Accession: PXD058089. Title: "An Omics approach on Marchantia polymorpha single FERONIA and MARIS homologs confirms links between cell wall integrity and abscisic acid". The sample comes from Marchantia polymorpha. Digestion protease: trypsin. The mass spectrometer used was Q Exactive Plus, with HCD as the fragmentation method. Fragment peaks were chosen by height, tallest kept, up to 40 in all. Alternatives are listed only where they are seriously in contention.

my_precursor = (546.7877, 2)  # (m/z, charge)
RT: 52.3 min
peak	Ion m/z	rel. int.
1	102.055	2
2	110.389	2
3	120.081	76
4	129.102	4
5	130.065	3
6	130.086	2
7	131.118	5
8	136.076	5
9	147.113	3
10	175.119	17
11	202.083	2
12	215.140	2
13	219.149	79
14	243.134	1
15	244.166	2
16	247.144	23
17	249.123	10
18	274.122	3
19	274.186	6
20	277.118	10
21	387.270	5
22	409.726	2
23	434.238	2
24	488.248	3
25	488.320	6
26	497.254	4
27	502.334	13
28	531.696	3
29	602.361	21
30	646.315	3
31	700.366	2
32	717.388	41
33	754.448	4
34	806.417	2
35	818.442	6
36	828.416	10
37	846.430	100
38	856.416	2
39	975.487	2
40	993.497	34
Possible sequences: {"VFEDNTLVR": 0.99}
Chemical formula: C48H77N13O16; Intensity explained: 87%; Backbone bonds with an ion: 8 of 8; Neutral mass: 1091.561 Da
Explained peaks:
| m/z | ion |
|---|---|
| 102.06 | immonium E |
| 120.08 | immonium F |
| 175.12 | y1 |
| 215.14 | TL internal |
| 219.15 | a2 |
| 247.14 | b2 |
| 249.12 | FE-CO internal |
| 274.19 | y2 |
| 277.12 | FE internal |
| 387.27 | y3 |
| 488.25 | y8-H2O^2 |
| 488.32 | y4 |
| 497.25 | y8^2 |
| 602.36 | y5 |
| 700.37 | y6-NH3 |
| 717.39 | y6 |
| 828.42 | y7-H2O |
| 846.43 | y7 |
| 975.49 | y8-H2O |
| 993.50 | y8 |